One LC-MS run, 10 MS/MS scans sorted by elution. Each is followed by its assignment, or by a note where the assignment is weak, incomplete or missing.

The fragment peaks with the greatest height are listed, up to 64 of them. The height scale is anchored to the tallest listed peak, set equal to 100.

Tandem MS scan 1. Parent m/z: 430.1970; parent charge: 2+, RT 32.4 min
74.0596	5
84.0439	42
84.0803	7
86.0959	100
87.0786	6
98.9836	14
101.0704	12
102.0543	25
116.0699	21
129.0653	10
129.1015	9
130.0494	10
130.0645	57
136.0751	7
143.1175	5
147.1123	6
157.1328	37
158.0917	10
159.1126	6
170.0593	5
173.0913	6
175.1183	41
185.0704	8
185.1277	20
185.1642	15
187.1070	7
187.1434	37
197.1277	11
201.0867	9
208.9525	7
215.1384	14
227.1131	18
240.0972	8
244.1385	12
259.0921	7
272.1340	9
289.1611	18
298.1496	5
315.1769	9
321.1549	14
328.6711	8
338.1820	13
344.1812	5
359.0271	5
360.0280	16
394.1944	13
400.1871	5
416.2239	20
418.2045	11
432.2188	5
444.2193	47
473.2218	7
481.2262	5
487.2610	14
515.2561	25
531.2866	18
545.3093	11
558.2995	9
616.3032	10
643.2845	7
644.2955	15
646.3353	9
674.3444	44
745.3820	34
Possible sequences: {"QDEPTNR": "65%", "anything else": "35%"}
Peak annotations: {"74.0596": "Imm-T", "84.0439": "Imm-E-H2O", "101.0704": "a1", "102.0543": "Imm-E", "158.0917": "y1-NH3", "175.1183": "y1", "272.1340": "y2-NH3", "289.1611": "y2", "487.2610": "y4", "616.3032": "y5"}

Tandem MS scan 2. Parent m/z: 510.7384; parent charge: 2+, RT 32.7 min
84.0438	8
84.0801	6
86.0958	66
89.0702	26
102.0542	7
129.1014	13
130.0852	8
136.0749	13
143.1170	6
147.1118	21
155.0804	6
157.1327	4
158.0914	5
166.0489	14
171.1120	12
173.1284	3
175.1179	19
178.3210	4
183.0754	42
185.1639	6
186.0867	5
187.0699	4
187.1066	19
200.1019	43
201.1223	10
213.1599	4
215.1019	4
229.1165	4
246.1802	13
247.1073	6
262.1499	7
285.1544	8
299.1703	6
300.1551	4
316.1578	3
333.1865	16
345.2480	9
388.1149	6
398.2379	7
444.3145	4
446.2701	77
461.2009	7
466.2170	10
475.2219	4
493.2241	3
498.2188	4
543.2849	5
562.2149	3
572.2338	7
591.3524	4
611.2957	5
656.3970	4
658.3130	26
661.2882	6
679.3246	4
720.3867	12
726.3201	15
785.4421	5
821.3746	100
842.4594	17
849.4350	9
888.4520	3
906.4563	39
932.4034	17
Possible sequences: {"AQYDD(-h2o)IASR": "85%", "AQYD(-h2o)DIASR": "5%"}
These differ only in where the modification sits.
Mods: dehydration on D5
Elemental formula: C43H65N13O16
Error: -4.9 ppm
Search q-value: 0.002
Peak annotations (top candidate): {"84.0438": "Imm-Q-NH3", "86.0958": "Imm-L/I", "136.0749": "Imm-Y", "158.0914": "y1-NH3", "175.1179": "y1", "183.0754": "b2-NH3", "200.1019": "b2", "262.1499": "y2", "316.1578": "y3-NH3", "333.1865": "y3", "446.2701": "y4", "466.2170": "y8-H2O^2", "475.2219": "y8^2", "543.2849": "y5", "658.3130": "y6", "821.3746": "y7", "932.4034": "y8-NH3"}

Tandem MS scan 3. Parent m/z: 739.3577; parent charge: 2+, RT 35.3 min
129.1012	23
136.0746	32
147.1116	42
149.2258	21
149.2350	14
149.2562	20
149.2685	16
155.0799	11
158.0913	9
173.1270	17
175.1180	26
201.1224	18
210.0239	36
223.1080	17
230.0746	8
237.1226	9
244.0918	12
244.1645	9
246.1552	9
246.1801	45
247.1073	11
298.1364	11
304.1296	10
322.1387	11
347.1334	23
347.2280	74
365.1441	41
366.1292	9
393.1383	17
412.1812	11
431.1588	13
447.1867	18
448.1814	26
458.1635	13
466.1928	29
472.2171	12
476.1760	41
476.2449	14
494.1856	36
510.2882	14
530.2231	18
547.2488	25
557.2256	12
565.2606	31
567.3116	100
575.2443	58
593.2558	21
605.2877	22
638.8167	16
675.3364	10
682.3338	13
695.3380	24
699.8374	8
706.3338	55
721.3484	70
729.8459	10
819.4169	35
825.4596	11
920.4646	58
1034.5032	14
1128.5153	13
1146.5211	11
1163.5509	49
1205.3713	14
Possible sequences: {"NSLENTLTESE(me)AR": "85%", "anything else": "15%"}
Mods: methylation on E11
Elemental formula: C59H100N18O26
Error: -3.2 ppm
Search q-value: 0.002
Peak annotations: {"158.0913": "y1-NH3", "175.1180": "y1", "246.1552": "y2", "298.1364": "b3-NH3", "476.2449": "y4", "605.2877": "y5", "638.8167": "y11^2", "682.3338": "y12^2", "706.3338": "y6", "819.4169": "y7", "920.4646": "y8", "1034.5032": "y9", "1146.5211": "y10-NH3", "1163.5509": "y10"}

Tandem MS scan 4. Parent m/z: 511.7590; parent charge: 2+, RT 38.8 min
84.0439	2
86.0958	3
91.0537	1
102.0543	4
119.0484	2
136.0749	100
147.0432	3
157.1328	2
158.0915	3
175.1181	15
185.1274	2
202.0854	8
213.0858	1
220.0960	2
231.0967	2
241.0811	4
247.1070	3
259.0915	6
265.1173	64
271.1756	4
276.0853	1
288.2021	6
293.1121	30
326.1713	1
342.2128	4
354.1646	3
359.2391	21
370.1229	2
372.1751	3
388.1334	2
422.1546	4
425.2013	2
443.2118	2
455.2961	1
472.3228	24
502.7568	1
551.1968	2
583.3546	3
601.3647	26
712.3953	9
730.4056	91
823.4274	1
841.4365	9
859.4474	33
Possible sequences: no peptide assigned

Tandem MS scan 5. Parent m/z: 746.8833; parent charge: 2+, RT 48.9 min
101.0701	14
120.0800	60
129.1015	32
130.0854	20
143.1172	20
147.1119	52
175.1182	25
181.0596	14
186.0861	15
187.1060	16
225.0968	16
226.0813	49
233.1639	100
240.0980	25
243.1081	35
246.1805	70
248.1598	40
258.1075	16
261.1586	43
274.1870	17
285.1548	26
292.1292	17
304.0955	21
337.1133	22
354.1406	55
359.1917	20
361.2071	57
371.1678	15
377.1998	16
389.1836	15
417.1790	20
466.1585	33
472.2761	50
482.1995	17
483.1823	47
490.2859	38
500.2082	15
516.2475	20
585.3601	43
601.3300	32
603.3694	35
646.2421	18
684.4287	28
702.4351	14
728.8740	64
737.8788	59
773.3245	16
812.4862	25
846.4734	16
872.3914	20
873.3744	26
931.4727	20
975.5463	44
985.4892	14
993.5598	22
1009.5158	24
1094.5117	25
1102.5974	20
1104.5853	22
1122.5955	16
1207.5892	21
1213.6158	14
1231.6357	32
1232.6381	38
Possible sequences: unknown

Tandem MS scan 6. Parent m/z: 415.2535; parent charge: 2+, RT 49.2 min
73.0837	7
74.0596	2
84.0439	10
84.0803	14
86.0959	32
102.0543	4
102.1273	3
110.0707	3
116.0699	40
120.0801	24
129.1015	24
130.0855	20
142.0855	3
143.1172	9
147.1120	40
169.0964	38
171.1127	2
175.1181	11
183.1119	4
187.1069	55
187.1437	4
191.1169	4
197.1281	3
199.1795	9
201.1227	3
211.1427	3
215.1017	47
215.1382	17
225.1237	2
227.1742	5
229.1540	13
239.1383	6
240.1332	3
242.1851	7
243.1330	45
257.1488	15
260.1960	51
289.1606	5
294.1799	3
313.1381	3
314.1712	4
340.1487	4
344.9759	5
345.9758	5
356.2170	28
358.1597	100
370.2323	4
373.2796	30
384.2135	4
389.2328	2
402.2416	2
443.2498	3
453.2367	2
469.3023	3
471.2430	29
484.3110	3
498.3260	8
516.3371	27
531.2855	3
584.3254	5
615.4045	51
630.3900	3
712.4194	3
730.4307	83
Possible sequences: {"E(me)ALELLK": "80%", "EALE(me)LLK": "5%", "anything else": "15%"}
These differ only in where the modification sits.
Peak annotations (top candidate): {"84.0439": "Imm-E-H2O", "84.0803": "Imm-K-NH3", "86.0959": "Imm-L/I", "102.0543": "Imm-E", "116.0699": "a1", "129.1015": "y1-H2O", "130.0855": "y1-NH3", "147.1120": "y1", "187.1069": "a2", "215.1017": "b2", "242.1851": "y2-H2O", "260.1960": "y2", "314.1712": "ALE internal", "356.2170": "LEL internal", "373.2796": "y3", "469.3023": "LELL internal", "484.3110": "y4-H2O", "615.4045": "y5"}

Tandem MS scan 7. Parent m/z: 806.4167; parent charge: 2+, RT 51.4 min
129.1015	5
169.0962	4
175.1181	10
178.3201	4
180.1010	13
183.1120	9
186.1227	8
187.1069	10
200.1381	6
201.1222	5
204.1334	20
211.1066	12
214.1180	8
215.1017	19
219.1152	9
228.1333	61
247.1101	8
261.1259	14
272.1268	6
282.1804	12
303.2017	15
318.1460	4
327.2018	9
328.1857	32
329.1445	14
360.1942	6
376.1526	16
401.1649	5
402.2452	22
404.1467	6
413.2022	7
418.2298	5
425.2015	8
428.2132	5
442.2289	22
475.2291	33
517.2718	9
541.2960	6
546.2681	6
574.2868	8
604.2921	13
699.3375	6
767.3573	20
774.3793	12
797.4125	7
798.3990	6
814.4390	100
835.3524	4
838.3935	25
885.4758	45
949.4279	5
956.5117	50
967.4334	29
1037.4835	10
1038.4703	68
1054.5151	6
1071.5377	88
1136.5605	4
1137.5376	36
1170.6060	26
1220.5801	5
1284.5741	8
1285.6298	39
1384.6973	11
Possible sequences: {"LNVDVDAAPTVDLNR": "75%", "anything else": "25%"}
Peak annotations: {"169.0962": "AP internal", "175.1181": "y1", "183.1120": "TV-H2O internal", "186.1227": "NV-CO internal", "187.1069": "VD-CO internal", "200.1381": "a2", "201.1222": "TV internal", "211.1066": "b2-NH3", "214.1180": "NV internal", "215.1017": "VD internal", "228.1333": "b2", "327.2018": "b3", "328.1857": "VDL internal", "329.1445": "NVD internal", "401.1649": "DVDA internal", "402.2452": "y3", "413.2022": "PTVD internal", "425.2015": "b4-NH3", "428.2132": "NVDV internal", "442.2289": "b4", "517.2718": "y4", "541.2960": "b5", "797.4125": "precursor-H2O^2", "798.3990": "b8", "814.4390": "y7", "885.4758": "y8", "956.5117": "y9", "1054.5151": "y10-NH3", "1071.5377": "y10", "1170.6060": "y11", "1285.6298": "y12", "1384.6973": "y13"}

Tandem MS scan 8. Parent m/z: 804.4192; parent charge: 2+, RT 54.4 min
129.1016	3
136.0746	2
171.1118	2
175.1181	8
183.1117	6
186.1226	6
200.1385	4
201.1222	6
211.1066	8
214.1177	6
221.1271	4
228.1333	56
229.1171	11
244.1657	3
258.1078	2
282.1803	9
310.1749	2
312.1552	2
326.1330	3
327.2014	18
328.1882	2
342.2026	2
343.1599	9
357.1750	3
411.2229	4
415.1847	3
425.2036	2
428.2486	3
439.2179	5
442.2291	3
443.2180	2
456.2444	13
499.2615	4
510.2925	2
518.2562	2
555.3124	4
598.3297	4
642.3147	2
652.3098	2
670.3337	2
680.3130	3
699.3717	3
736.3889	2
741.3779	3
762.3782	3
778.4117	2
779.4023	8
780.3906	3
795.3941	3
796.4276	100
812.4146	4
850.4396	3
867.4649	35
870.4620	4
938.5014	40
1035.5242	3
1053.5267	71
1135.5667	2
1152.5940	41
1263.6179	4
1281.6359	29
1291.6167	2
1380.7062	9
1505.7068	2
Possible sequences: {"LNVEVDAAPTVD(-h2o)LNR": "85%", "anything else": "15%"}
Mods: dehydration on D12
Elemental formula: C69H114N20O24
Error: -4.7 ppm
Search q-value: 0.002
Peak annotations: {"175.1181": "y1", "183.1117": "TV-H2O internal", "186.1226": "NV-CO internal", "200.1385": "a2", "201.1222": "TV internal", "211.1066": "b2-NH3", "214.1177": "NV internal", "228.1333": "b2", "229.1171": "VE internal", "258.1078": "DAA internal", "310.1749": "b3-NH3", "327.2014": "b3", "328.1882": "VEV internal", "343.1599": "NVE internal", "357.1750": "VDAA internal", "411.2229": "TVD(-h2o)L internal", "428.2486": "a4", "439.2179": "b4-NH3", "442.2291": "NVEV internal", "456.2444": "b4", "499.2615": "y4", "518.2562": "y10-H2O^2", "555.3124": "b5", "598.3297": "y5", "670.3337": "b6", "699.3717": "y6", "741.3779": "b7", "778.4117": "y7-H2O", "779.4023": "y7-NH3", "795.3941": "b8-NH3", "796.4276": "y7", "812.4146": "b8", "850.4396": "y8-NH3", "867.4649": "y8", "938.5014": "y9", "1035.5242": "y10-H2O", "1053.5267": "y10", "1135.5667": "y11-NH3", "1152.5940": "y11", "1263.6179": "y12-H2O", "1281.6359": "y12", "1380.7062": "y13"}

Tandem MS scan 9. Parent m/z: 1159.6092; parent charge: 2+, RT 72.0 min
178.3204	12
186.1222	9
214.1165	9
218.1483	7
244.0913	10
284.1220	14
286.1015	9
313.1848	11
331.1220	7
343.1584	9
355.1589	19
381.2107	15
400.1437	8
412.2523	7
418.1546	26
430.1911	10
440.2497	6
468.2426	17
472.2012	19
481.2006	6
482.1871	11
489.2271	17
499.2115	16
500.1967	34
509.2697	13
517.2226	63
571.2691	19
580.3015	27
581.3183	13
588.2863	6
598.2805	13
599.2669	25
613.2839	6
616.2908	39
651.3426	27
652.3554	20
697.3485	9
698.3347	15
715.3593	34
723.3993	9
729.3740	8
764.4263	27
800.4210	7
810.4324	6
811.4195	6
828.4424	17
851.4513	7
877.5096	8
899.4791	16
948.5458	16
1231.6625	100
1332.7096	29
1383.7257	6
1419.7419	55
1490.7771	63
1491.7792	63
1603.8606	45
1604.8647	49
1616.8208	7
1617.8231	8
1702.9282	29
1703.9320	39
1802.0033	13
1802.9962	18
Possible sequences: {"GKDSVEVLMVLFAFM(diox)LVYPK": "20%", "GKDSEVVLM(diox)VLFAFMLVYPK": "10%", "anything else": "70%"}
Peak annotations (top candidate): {"186.1222": "b2", "284.1220": "b3-NH3", "598.2805": "b6-H2O", "599.2669": "b6-NH3", "616.2908": "b6", "651.3426": "b12-NH3^2", "697.3485": "b7-H2O", "698.3347": "b7-NH3", "715.3593": "b7", "810.4324": "b8-H2O", "811.4195": "b8-NH3", "828.4424": "b8", "1490.7771": "y12", "1491.7792": "y12 iso1", "1603.8606": "y13", "1604.8647": "y13 iso1", "1702.9282": "y14", "1703.9320": "y14 iso1"}

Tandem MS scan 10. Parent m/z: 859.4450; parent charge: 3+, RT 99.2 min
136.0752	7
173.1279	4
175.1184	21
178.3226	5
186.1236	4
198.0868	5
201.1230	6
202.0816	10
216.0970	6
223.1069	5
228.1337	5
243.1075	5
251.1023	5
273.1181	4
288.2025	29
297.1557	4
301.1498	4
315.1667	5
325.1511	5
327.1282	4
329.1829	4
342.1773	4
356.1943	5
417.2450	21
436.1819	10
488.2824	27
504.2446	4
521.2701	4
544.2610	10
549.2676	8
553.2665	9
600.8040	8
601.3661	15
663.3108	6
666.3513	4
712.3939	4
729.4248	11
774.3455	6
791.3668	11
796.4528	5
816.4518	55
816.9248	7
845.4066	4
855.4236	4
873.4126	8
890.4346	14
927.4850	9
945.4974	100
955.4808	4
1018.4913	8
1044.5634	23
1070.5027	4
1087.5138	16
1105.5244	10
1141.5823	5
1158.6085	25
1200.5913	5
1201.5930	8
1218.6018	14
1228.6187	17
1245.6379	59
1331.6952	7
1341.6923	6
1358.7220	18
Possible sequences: {"LVHNNEAQQAIISALDDANKGIIE": "60%", "anything else": "40%"}
Peak annotations: {"544.2610": "b10-H2O^2", "553.2665": "b10^2", "600.8040": "b11-H2O^2", "666.3513": "b12^2", "1087.5138": "b10-H2O", "1105.5244": "b10", "1141.5823": "y11-NH3", "1158.6085": "y11", "1200.5913": "b11-H2O", "1201.5930": "b11-NH3", "1218.6018": "b11", "1228.6187": "y12-NH3", "1245.6379": "y12", "1331.6952": "b12", "1341.6923": "y13-NH3", "1358.7220": "y13"}

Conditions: Digested with trypsin. Which instrument? Orbitrap Fusion Lumos.